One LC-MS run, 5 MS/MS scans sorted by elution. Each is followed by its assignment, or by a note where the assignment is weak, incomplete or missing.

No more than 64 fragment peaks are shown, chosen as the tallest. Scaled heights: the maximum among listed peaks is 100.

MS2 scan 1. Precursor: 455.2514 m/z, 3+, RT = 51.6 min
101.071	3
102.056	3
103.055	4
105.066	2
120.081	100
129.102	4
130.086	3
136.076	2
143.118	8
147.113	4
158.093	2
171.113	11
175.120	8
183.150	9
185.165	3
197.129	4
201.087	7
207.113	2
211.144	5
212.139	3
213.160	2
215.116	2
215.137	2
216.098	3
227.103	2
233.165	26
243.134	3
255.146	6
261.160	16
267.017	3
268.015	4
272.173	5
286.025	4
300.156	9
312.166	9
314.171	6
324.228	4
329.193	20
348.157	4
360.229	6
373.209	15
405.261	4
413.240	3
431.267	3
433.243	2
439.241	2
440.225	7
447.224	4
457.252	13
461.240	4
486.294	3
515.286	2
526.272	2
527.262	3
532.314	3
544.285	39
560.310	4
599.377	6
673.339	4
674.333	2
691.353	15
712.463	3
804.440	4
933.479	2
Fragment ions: 175.120 y1, 272.173 y2, 329.193 y3, 457.252 y4, 544.285 y5, 691.353 y6, 804.440 y7, 933.479 y8, 261.160 b2, 360.229 b3, 431.267 b4, 560.310 b5, 158.093 y1-NH3, 255.146 y2-NH3, 312.166 y3-NH3, 439.241 y4-H2O, 440.225 y4-NH3, 526.272 y5-H2O, 527.262 y5-NH3, 673.339 y6-H2O, 674.333 y6-NH3, 233.165 a2, 532.314 a5, 143.118 internal VA-CO, 171.113 internal VA, 185.165 internal IV-CO, 201.087 internal AE, 213.160 internal IV, 215.137 internal EL-CO, 216.098 internal SQ, 243.134 internal EL, 300.156 internal VAE, 314.171 internal AEL, 413.240 internal IVAE, 461.240 internal AELF, 101.071 imm(Q), 102.056 imm(E), 120.081 imm(F)
Match: FIVAELFSQGPR (99%)
Molecular formula: C64H98N16O17
Theoretical neutral mass: 1362.7296 Da
Precursor mass error: +2.0 ppm
Backbone bonds with an ion: 10 of 11

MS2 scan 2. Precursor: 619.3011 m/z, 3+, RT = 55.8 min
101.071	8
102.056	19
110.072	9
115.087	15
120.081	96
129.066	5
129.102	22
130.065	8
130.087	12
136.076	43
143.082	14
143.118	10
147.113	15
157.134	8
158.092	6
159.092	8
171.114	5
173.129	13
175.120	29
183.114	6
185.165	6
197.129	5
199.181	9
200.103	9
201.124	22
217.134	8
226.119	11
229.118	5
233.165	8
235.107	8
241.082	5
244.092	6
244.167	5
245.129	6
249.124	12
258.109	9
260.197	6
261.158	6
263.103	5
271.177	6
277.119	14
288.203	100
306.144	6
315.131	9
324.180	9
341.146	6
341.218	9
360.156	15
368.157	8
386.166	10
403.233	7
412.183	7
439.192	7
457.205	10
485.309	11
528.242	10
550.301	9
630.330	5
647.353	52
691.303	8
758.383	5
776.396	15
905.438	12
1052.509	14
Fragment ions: 175.120 y1, 288.203 y2, 403.233 y3, 550.301 y4, 647.353 y5, 324.180 y5^2, 776.396 y6, 905.438 y7, 1052.509 y8, 143.082 b2, 200.103 b3, 386.166 b5, 457.205 b6, 528.242 b7, 691.303 b8, 158.092 y1-NH3, 271.177 y2-NH3, 630.330 y5-NH3, 758.383 y6-H2O, 368.157 b5-H2O, 439.192 b6-H2O, 115.087 a2, 101.071 internal AG-CO, 129.066 internal AG, 201.124 internal DI-CO, 217.134 internal PF-CO, 229.118 internal DI, 233.165 internal IF-CO, 235.107 internal AY, 244.092 internal GAD, 245.129 internal PF, 249.124 internal FE-CO, 258.109 internal ADA, 261.158 internal IF, 263.103 internal FD, 277.119 internal FE, 306.144 internal AAY, 315.131 internal AGAD, 360.156 internal PFD, 102.056 imm(E), 120.081 imm(F), 136.076 imm(Y)
Match: AAGADAAYIFEEPFDIR (99%)
Molecular formula: C85H122N20O27
Theoretical neutral mass: 1854.8788 Da
Precursor mass error: +1.4 ppm
Backbone bonds with an ion: 14 of 16

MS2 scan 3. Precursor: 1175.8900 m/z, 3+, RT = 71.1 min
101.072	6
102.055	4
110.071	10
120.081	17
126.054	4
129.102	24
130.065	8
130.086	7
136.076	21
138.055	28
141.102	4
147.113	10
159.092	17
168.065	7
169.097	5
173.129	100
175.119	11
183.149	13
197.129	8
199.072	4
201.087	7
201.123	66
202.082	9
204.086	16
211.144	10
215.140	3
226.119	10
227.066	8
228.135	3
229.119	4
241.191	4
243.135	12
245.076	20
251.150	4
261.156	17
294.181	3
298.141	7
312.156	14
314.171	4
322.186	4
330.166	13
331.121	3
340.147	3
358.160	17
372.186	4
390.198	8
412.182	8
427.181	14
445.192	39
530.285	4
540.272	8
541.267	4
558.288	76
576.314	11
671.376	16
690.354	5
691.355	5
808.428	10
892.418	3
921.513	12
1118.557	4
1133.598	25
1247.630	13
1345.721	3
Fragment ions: 147.113 y1, 261.156 y2, 390.198 y3, 558.288 y5, 671.376 y6, 808.428 y7, 921.513 y8, 1133.598 y10, 1247.630 y11, 201.123 b2, 330.166 b3, 445.192 b4, 129.102 y1-H2O, 130.086 y1-NH3, 372.186 y3-H2O, 541.267 y5-NH3, 312.156 b3-H2O, 427.181 b4-H2O, 540.272 b5-H2O, 173.129 a2, 141.102 internal PA-CO, 169.097 internal PA, 183.149 internal LP-CO, 201.087 internal AE, 202.082 internal NS, 211.144 internal LP, 215.140 internal IE-CO, 227.066 internal ED-H2O, 228.135 internal LN, 229.119 internal DI, 243.135 internal IE, 245.076 internal ED, 251.150 internal LH, 298.141 internal PAE, 314.171 internal AEL, 340.147 internal IED-H2O, 358.160 internal IED, 412.182 internal PAEN, 576.314 internal PDLHL, 102.055 imm(E), 110.071 imm(H), 120.081 imm(F), 159.092 imm(W)
Match: SIEDIENSWAELWNSNFELNPDLHLPAENK as its M+1 isotope (25%) / SIEDIEN[Deamidated]SWAELWNSNFELNPDLHLPAENK (25%) / SIEDIENSWAELWN[Deamidated]SNFELNPDLHLPAENK (20%) / SIEDIENSWAELWNSN[Deamidated]FELNPDLHLPAENK (20%)

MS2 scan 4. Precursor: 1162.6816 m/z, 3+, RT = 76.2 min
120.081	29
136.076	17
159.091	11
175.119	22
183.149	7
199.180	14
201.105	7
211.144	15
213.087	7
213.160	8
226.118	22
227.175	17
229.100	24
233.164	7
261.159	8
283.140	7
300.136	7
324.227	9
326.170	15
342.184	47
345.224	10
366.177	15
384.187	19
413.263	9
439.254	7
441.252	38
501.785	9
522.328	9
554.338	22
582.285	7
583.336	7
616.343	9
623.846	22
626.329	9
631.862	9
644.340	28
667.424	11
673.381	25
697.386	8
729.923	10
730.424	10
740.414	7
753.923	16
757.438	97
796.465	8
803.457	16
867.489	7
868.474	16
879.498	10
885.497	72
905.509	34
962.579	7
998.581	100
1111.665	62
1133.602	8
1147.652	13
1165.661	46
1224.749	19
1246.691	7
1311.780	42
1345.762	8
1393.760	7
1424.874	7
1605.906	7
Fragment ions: 175.119 y1, 345.224 y3, 757.438 y7, 885.497 y8, 998.581 y9, 1111.665 y10, 1224.749 y11, 1311.780 y12, 1424.874 y13, 261.159 b2, 644.340 b6, 1165.661 b11, 1393.760 b13, 1605.906 b15, 740.414 y7-NH3, 868.474 y8-NH3, 626.329 b6-H2O, 1147.652 b11-H2O, 233.164 a2, 616.343 a6, 183.149 internal LP-CO, 199.180 internal LI-CO, 201.105 internal PM-CO, 211.144 internal LP, 213.160 internal LV, 226.118 internal PQ, 227.175 internal LI, 229.100 internal PM, 283.140 internal PQG, 300.136 internal PMA, 324.227 internal PLI, 342.184 internal IPM, 384.187 internal PQGT, 441.252 internal PMLV, 522.328 internal PTPLI, 554.338 internal PMLVI, 582.285 internal PQGTPT, 667.424 internal PMLVII, 120.081 imm(F)
Match: FLPQGTPTPLIPMLVIIETISLLIQPMALAVR (90%)
Molecular formula: C164H277N37O41S2
Theoretical neutral mass: 3485.0169 Da
Precursor mass error: +1.7 ppm
Backbone bonds with an ion: 14 of 31

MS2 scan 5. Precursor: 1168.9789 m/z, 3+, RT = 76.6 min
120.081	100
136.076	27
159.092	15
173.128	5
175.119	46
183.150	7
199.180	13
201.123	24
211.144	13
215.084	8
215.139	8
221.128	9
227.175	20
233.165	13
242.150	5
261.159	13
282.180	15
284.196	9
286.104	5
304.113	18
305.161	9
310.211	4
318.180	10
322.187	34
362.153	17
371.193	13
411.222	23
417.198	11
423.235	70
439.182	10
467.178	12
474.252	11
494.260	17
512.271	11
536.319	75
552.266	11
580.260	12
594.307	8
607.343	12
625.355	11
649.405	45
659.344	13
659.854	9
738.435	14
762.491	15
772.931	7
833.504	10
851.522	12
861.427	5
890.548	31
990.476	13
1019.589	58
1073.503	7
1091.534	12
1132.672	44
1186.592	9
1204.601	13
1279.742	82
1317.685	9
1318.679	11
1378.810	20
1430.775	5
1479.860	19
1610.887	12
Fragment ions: 175.119 y1, 322.187 y2, 423.235 y3, 536.319 y4, 649.405 y5, 762.491 y6, 890.548 y7, 1019.589 y8, 1132.672 y9, 1279.742 y10, 1378.810 y11, 1479.860 y12, 1610.887 y13, 201.123 b2, 417.198 b4, 580.260 b5, 861.427 b8, 990.476 b9, 1091.534 b10, 1204.601 b11, 1317.685 b12, 1430.775 b13, 305.161 y2-NH3, 1073.503 b10-H2O, 1186.592 b11-H2O, 173.128 a2, 552.266 a5, 183.150 internal PL-CO, 199.180 internal IL-CO, 211.144 internal PL, 215.139 internal TI, 227.175 internal IL, 233.165 internal FL-CO, 242.150 internal QL, 261.159 internal FL, 282.180 internal PLA, 284.196 internal LLG, 286.104 internal STD-H2O, 304.113 internal STD, 318.180 internal LGF, 371.193 internal LEQ, 411.222 internal PLAE, 467.178 internal STDY, 512.271 internal PLAET, 625.355 internal PLAETI, 120.081 imm(F), 136.076 imm(Y), 1318.679 b12+i
Match: ISTDYPLAETILLLGFFMTVFLEQLILTFR (99%)
Molecular formula: C169H262N34O44S
Theoretical neutral mass: 3503.9030 Da
Precursor mass error: +3.4 ppm
Backbone bonds with an ion: 22 of 29

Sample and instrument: Sampled organism(s): Homo sapiens. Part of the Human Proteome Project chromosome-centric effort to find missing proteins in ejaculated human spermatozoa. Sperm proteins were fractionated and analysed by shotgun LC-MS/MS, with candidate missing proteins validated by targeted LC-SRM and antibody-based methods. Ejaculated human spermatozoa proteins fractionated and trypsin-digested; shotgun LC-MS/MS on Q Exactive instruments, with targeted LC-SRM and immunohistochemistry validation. Fragmentation method: HCD.